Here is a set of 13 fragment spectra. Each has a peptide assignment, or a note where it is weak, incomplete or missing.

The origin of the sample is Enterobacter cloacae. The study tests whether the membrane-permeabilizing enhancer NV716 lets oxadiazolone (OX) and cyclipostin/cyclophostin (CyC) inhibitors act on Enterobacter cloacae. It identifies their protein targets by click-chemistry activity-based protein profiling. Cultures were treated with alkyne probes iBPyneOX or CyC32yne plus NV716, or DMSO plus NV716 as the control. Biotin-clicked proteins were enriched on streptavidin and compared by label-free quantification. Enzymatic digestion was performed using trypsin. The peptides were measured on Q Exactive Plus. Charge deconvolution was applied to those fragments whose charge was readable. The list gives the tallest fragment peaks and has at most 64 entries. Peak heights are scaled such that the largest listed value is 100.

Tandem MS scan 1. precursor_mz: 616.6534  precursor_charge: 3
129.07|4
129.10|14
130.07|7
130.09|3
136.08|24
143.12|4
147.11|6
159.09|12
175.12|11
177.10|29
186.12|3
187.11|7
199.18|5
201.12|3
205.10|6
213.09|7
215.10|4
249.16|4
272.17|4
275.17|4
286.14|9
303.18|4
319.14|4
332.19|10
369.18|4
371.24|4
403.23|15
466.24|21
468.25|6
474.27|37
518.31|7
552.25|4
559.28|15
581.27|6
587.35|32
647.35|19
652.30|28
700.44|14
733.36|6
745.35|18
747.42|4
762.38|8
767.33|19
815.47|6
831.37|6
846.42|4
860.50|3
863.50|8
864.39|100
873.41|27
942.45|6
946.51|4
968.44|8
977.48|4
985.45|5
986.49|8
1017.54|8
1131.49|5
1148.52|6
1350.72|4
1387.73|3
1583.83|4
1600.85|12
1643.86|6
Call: GFNVDHSGK[Carbamyl]YLIAAGQK
Posterior probability: 90%
Other possibilities: none in contention
Modified residues: carbamylation on K9 | Precursor error: +3.1 ppm
Labelled peaks: 129.10 (y1-H2O+); 130.09 (y1-NH3+); 136.08 (Imm-Y); 147.11 (y1+); 177.10 (a2+); 205.10 (b2+); 275.17 (y2+); 319.14 (b3+); 332.19 (y3+); 403.23 (y4+); 474.27 (y5+); 587.35 (y6+); 700.44 (y7+); 863.50 (y8+); 985.45 (b9+); 1131.49 (b10-NH3+); 1148.52 (b10+); 1643.86 (y15+)

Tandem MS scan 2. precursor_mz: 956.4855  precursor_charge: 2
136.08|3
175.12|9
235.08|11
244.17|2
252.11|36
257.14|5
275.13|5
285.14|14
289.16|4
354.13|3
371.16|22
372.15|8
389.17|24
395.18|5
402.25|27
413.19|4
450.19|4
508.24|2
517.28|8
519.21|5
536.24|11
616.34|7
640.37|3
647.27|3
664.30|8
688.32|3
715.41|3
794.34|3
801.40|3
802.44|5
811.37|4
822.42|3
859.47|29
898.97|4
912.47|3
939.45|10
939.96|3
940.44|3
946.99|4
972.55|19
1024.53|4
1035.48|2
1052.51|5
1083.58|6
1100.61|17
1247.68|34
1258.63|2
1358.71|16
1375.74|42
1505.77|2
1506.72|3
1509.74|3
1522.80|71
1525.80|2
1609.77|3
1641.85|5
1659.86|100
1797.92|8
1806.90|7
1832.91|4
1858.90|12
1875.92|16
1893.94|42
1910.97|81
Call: NHHFQFQLGSVVDINR with an M+1 precursor
Posterior probability: 99%
Other possibilities: none in contention
Modified residues: none
Labelled peaks: 175.12 (y1+); 235.08 (b2-NH3+); 252.11 (b2+); 257.14 (int. HF-CO); 275.13 (int. HH); 285.14 (int. HF); 289.16 (y2+); 371.16 (b3-H2O+); 372.15 (b3-NH3+); 389.17 (b3+); 402.25 (y3+); 413.19 (int. HFQ); 508.24 (a4+); 517.28 (y4+); 519.21 (b4-NH3+); 536.24 (b4+); 616.34 (y5+); 647.27 (b5-NH3+); 664.30 (b5+); 715.41 (y6+); 794.34 (b6-NH3+); 802.44 (y7+); 811.37 (b6+); 859.47 (y8+); 898.97 (y15++); 946.99 (p-H2O++); 972.55 (y9+); 1024.53 (a8+); 1035.48 (b8-NH3+); 1052.51 (b8+); 1083.58 (y10-NH3+); 1100.61 (y10+); 1247.68 (y11+); 1358.71 (y12-NH3+); 1375.74 (y12+); 1505.77 (y13-NH3+); 1522.80 (y13+); 1641.85 (y14-H2O+); 1659.86 (y14+); 1910.97 (p+)

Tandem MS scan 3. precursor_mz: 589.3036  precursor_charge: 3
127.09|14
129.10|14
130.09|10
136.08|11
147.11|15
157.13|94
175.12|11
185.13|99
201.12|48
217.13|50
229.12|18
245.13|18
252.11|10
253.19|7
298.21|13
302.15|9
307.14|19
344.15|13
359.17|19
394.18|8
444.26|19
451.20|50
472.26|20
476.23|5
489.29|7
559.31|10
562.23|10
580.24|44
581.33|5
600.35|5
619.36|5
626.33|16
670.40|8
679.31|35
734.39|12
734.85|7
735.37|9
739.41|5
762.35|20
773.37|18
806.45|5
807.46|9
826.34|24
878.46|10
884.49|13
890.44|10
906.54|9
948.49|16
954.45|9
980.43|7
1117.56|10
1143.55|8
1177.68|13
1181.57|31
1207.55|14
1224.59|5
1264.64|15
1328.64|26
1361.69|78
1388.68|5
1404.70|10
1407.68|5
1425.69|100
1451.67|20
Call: none found

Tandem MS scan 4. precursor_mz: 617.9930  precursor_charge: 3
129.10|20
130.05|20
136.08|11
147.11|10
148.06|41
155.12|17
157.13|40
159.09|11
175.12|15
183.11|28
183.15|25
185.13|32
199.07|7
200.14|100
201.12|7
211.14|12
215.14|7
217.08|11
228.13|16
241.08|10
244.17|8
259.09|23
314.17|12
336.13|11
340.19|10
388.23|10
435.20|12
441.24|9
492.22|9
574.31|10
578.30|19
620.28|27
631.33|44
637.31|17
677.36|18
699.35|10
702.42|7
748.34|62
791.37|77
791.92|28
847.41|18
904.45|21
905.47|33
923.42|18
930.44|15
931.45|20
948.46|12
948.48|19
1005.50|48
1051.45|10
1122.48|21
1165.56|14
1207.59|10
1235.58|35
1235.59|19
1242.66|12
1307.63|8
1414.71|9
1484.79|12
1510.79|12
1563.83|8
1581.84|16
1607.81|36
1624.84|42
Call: NLPIETHVMDLEAAK[Carbamyl]K
Posterior probability: 35%
Other possibilities: none in contention
Labelled peaks: 129.10 (y1-H2O+); 147.11 (y1+); 200.14 (a2+); 228.13 (b2+); 314.17 (int. LEA); 340.19 (int. PIE); 441.24 (int. PIET); 578.30 (int. PIETH); 677.36 (int. PIETHV); 699.35 (y12-NH3++); 702.42 (y6+); 931.45 (y8-NH3+); 948.48 (y8+); 1414.71 (y12+); 1607.81 (y14-NH3+); 1624.84 (y14+)

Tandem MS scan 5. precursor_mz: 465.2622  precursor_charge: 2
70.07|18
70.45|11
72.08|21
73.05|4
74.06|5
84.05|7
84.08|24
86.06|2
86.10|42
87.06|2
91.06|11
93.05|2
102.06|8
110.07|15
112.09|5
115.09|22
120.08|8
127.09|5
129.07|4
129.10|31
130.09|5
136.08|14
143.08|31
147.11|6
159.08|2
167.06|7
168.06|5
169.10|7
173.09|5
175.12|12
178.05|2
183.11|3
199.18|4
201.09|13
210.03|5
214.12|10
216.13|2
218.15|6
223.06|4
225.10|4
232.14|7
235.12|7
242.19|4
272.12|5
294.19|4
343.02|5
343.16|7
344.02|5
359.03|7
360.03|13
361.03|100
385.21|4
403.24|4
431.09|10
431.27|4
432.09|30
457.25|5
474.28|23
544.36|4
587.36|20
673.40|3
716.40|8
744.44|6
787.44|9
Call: AAAEIAK[Carbamyl]GR
Posterior probability: 90%
Other possibilities: none in contention
Modified residues: carbamylation on K7 | Precursor error: +0.9 ppm
Labelled peaks: 84.05 (Imm-E-H2O); 86.10 (Imm-L/I); 102.06 (Imm-E); 112.09 (Imm-R-NH3); 115.09 (a2+); 143.08 (b2+); 175.12 (y1+); 214.12 (b3+); 232.14 (y2+); 272.12 (int. AAE); 294.19 (y5++); 343.16 (b4+); 385.21 (int. AAEI); 403.24 (y3+); 457.25 (y4-NH3+); 474.28 (y4+); 587.36 (y5+); 716.40 (y6+); 787.44 (y7+)

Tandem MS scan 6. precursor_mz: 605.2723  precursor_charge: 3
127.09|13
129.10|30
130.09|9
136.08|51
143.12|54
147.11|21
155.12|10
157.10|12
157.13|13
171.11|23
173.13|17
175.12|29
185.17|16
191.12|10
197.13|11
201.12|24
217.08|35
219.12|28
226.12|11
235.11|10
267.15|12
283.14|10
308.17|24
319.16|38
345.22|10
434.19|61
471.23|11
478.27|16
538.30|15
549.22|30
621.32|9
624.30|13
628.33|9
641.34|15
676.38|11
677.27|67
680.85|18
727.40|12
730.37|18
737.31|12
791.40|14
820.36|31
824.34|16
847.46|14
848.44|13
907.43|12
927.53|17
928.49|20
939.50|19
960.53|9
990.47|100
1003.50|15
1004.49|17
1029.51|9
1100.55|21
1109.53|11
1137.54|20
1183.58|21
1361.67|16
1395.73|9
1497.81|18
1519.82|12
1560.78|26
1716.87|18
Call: AVGLHYFSDFAGN[Deamidated]DGDK
Posterior probability: 98%
Other possibilities: none in contention
Modified residues: deamidation on N13 | Precursor error: -0.2 ppm
Labelled peaks: 129.10 (y1-H2O+); 130.09 (y1-NH3+); 136.08 (Imm-Y); 143.12 (a2+); 147.11 (y1+); 157.10 (int. VG); 171.11 (b2+); 191.12 (int. FA-CO); 219.12 (int. FA); 235.11 (int. FS); 308.17 (int. GLH); 319.16 (y3+); 434.19 (y4+); 471.23 (int. GLHY); 478.27 (b5+); 549.22 (y5+); 624.30 (b12-H2O++); 641.34 (b6+); 677.27 (y7+); 824.34 (y8+); 990.47 (b9+); 1109.53 (a10+); 1137.54 (b10+)

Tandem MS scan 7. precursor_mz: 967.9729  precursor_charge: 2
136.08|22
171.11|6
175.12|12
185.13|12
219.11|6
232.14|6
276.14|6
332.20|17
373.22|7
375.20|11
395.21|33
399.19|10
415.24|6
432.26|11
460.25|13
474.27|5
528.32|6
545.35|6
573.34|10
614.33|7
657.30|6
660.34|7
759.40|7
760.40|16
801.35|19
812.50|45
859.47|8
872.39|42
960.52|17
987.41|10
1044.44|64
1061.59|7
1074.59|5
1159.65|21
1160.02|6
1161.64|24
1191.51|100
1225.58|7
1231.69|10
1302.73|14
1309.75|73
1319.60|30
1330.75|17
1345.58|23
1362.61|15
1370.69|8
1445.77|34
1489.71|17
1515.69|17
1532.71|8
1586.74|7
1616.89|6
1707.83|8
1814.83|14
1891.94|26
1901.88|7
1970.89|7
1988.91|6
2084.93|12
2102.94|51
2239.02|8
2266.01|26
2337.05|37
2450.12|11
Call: none found

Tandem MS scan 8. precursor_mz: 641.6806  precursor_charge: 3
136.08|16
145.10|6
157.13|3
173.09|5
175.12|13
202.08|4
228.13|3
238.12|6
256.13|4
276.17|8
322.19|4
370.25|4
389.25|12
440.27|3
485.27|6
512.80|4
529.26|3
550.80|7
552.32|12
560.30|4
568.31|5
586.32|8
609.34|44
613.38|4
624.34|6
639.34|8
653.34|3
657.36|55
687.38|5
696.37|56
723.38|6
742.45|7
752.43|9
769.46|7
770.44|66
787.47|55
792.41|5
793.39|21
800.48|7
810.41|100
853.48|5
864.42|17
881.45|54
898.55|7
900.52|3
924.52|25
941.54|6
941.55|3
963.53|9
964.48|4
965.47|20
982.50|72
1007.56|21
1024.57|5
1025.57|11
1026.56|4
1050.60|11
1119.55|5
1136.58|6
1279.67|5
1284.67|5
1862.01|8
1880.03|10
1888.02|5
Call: unknown

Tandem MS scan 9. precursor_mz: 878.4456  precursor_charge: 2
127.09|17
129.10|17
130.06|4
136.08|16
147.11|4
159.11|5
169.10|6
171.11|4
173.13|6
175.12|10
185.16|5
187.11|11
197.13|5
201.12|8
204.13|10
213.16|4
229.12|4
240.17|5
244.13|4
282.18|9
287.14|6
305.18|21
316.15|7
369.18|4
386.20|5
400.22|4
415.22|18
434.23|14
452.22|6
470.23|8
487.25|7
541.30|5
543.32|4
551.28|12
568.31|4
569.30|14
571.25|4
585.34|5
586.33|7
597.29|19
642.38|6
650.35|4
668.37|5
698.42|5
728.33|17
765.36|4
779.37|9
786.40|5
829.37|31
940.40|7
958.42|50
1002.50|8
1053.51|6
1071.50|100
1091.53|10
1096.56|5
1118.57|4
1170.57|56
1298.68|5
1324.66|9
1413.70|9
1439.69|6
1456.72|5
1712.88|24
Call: VSLDK[Carbamyl]VIETMYETGK
Posterior probability: 90%
Other possibilities: none in contention
Modified residues: carbamylation on K5 | Precursor error: +0.3 ppm
Labelled peaks: 129.10 (y1-H2O+); 136.08 (Imm-Y); 147.11 (y1+); 159.11 (a2+); 169.10 (b2-H2O+); 173.13 (int. SL-CO); 185.16 (int. VI-CO); 187.11 (b2+); 201.12 (int. SL); 204.13 (y2+); 213.16 (int. VI); 229.12 (int. LD); 282.18 (b3-H2O+); 287.14 (int. DK[Carbamyl]); 305.18 (y3+); 316.15 (int. SLD); 386.20 (int. DK[Carbamyl]V); 400.22 (int. LDK[Carbamyl]); 415.22 (b4+); 434.23 (y4+); 487.25 (int. SLDK[Carbamyl]); 568.31 (b5-H2O+); 569.30 (b5-NH3+); 586.33 (b5+); 597.29 (y5+); 668.37 (b6-NH3+); 728.33 (y6+); 829.37 (y7+); 940.40 (y8-H2O+); 958.42 (y8+); 1053.51 (y9-H2O+); 1071.50 (y9+); 1170.57 (y10+); 1324.66 (y11-NH3+); 1439.69 (y12-NH3+); 1456.72 (y12+)

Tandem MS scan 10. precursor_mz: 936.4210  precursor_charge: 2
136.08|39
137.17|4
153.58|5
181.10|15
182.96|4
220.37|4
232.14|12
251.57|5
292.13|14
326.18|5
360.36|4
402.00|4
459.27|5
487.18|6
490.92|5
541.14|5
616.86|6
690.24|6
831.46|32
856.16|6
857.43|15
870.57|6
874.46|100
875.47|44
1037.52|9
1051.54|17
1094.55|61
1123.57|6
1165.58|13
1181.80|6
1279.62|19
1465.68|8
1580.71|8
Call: YQDGENAGYPTLC[Carbamidomethyl]K[Carbamyl]GR
Posterior probability: 85%
Other possibilities: none in contention
Modified residues: carbamidomethylation on C13 and carbamylation on K14 | Precursor error: +0.3 ppm
Labelled peaks: 136.08 (Imm-Y); 232.14 (y2+); 292.13 (b2+); 690.24 (b6-NH3+); 857.43 (y7-NH3+); 874.46 (y7+); 875.47 (y7+ M+1); 1037.52 (y8+); 1094.55 (y9+); 1165.58 (y10+); 1279.62 (y11+); 1465.68 (y13+); 1580.71 (y14+)

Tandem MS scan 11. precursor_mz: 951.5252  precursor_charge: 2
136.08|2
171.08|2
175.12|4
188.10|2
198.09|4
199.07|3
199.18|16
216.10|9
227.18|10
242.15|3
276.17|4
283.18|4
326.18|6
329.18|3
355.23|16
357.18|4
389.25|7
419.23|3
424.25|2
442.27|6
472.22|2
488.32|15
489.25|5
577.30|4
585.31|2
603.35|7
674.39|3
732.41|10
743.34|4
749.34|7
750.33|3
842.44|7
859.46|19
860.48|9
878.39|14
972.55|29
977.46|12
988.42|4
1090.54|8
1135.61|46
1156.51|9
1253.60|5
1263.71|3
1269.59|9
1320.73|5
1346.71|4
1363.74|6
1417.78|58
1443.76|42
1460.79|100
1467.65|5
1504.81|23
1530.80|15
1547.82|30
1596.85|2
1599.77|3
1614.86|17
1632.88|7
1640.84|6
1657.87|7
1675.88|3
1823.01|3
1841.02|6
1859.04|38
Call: IIQSPGK[Carbamyl]YIQGADVLTR
Posterior probability: 90%
Other possibilities: none in contention
Modified residues: carbamylation on K7 | Precursor error: -0.6 ppm
Labelled peaks: 136.08 (Imm-Y); 175.12 (y1+); 188.10 (int. QS-CO); 198.09 (int. QS-H2O); 199.18 (a2+); 216.10 (int. QS); 227.18 (b2+); 242.15 (int. IQ); 276.17 (y2+); 326.18 (int. PGK[Carbamyl]); 329.18 (int. IQS); 355.23 (b3+); 389.25 (y3+); 424.25 (b4-H2O+); 442.27 (b4+); 488.32 (y4+); 489.25 (int. PGK[Carbamyl]Y); 603.35 (y5+); 674.39 (y6+); 842.44 (y8-NH3+); 859.46 (y8+); 860.48 (y8+ M+1); 972.55 (y9+); 1135.61 (y10+); 1346.71 (y12-NH3+); 1363.74 (y12+); 1443.76 (y13-NH3+); 1460.79 (y13+); 1530.80 (y14-NH3+); 1547.82 (y14+); 1657.87 (y15-H2O+); 1675.88 (y15+)

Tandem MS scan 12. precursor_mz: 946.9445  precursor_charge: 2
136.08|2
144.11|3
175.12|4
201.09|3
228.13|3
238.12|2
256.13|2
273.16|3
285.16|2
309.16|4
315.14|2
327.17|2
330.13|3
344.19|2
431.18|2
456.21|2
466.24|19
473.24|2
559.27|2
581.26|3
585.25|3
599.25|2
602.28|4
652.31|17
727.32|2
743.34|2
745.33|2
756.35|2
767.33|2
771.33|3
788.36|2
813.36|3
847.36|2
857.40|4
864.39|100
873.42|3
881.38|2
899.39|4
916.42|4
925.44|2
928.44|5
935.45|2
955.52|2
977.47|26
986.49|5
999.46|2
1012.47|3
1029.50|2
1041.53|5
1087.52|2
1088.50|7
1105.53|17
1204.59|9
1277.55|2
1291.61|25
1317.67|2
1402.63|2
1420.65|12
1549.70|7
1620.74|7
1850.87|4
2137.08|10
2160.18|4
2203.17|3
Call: [Carbamyl]-KTAEEWQIPDADGYAR
Posterior probability: 60%
Other possibilities: K[Carbamyl]TAEEWQIPDADGYAR (30%)
These differ only in where the modification sits.
Labelled peaks under the best match: 136.08 (Imm-Y); 144.11 (a1+); 175.12 (y1+); 201.09 (int. AE); 256.13 (b2-NH3+); 273.16 (b2+); 315.14 (int. WQ); 327.17 (b3-NH3+); 330.13 (int. AEE); 344.19 (b3+); 431.18 (int. TAEE); 456.21 (b4-NH3+); 466.24 (y4+); 473.24 (b4+); 581.26 (y5+); 585.25 (b5-NH3+); 602.28 (b5+); 652.31 (y6+); 767.33 (y7+); 771.33 (b6-NH3+); 788.36 (b6+); 847.36 (y8-NH3+); 864.39 (y8+); 899.39 (b7-NH3+); 916.42 (b7+); 977.47 (y9+); 1012.47 (b8-NH3+); 1029.50 (b8+); 1087.52 (y10-H2O+); 1088.50 (y10-NH3+); 1105.53 (y10+); 1291.61 (y11+); 1402.63 (y12-H2O+); 1420.65 (y12+); 1549.70 (y13+); 1620.74 (y14+)

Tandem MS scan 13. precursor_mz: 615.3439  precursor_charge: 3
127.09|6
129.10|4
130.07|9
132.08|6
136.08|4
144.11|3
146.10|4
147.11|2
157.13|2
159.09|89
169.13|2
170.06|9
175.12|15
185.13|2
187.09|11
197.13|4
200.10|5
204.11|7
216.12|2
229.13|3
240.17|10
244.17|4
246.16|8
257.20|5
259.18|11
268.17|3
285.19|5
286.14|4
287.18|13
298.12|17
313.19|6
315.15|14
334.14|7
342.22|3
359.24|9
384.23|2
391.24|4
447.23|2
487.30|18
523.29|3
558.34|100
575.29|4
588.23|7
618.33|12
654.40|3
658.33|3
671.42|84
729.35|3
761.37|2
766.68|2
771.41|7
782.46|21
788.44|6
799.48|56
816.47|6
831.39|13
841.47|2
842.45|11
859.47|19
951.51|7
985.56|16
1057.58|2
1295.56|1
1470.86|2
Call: K[Carbamyl]IFADLGAWQIAQLAR
Posterior probability: 65%
Other possibilities: [Carbamyl]-KIFADLGAWQIAQLAR (20%)
These differ only in where the modification sits.
Labelled peaks under the best match: 144.11 (a1+); 157.13 (int. IA-CO); 159.09 (Imm-W); 175.12 (y1+); 185.13 (int. IA); 200.10 (int. AQ); 229.13 (y2-NH3+); 246.16 (y2+); 257.20 (a2+); 268.17 (b2-NH3+); 285.19 (b2+); 286.14 (int. DLG); 313.19 (int. QIA); 315.15 (int. WQ); 334.14 (int. FAD); 342.22 (y3-NH3+); 359.24 (y3+); 384.23 (int. AQLA); 447.23 (int. IFAD); 487.30 (y4+); 558.34 (y5+); 618.33 (b5+); 654.40 (y6-NH3+); 671.42 (y6+); 771.41 (b7-NH3+); 782.46 (y7-NH3+); 788.44 (b7+); 799.48 (y7+); 841.47 (b8-H2O+); 842.45 (b8-NH3+); 859.47 (b8+); 985.56 (y8+)